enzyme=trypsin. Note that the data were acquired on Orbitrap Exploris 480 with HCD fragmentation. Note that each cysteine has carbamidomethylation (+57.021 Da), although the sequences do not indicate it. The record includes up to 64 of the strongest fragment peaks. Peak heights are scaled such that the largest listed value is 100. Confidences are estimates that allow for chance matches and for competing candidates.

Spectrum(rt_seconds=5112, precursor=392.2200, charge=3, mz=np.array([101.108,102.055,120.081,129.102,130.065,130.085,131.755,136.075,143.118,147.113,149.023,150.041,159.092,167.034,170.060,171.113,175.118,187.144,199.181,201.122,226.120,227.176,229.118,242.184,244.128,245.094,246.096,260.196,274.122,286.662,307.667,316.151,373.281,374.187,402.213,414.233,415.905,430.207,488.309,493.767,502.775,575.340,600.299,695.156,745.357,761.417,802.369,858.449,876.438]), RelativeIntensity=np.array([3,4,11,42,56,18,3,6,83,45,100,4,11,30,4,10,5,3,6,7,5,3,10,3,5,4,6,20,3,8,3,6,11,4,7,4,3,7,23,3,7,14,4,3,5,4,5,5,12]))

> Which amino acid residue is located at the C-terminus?
K, lysine.

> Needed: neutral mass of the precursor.
Subtract 1.00728 from the m/z and multiply the result by 3: 1173.638 Da.

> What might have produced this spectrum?
GIKDWSDLIK
Match probability: 0.99

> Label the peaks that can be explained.
- 101.108: immonium K
- 129.102: y1-H2O
- 130.085: y1-NH3
- 143.118: a2
- 147.113: y1
- 159.092: immonium W
- 171.113: b2
- 187.144: y3^2
- 199.181: int LI-CO
- 201.122: int DL-CO
- 227.176: int LI
- 229.118: int DL
- 244.128: int KD
- 260.196: y2
- 316.151: int SDL
- 373.281: y3
- 414.233: b4
- 430.207: y7-NH3^2
- 488.309: y4
- 493.767: y8-H2O^2
- 502.775: y8^2
- 575.340: y5
- 761.417: y6
- 802.369: b7
- 858.449: y7-H2O
- 876.438: y7

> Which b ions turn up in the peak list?
b2, b4 and b7.

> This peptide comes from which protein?
Substrate-binding component of ABC transporter (pRL110374, Q1M612, Rhizobium johnstonii), residues 137 to 146; number of other genes with the same peptide: 1.